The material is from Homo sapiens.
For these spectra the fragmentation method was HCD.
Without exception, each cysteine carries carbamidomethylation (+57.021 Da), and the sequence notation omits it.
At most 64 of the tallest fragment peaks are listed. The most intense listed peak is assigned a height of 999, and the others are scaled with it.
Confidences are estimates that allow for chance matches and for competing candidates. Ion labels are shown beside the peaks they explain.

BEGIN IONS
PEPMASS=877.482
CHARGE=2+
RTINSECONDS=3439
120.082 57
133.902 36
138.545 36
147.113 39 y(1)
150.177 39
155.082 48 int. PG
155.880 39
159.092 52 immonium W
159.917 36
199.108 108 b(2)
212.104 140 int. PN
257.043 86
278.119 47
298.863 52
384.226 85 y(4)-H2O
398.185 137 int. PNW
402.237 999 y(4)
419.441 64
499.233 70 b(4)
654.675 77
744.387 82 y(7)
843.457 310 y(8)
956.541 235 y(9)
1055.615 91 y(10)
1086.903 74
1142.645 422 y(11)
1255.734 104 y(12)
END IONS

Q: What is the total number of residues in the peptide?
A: 16 residues.

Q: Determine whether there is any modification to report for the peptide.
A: No reportable modification.

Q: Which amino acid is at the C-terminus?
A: Lysine (K).

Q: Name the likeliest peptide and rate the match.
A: TPNWLSVLVDNLPGTK
Assignment confidence: 0.99

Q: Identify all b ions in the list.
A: b2 and b4.

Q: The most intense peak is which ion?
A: m/z 402.237 corresponds to y(4), i.e. the last 4 residues (PGTK), charge 1+.

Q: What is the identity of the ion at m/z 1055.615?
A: The peak at m/z 1055.615 is the ion y(10), which here means the last 10 residues (VLVDNLPGTK), charge 1+.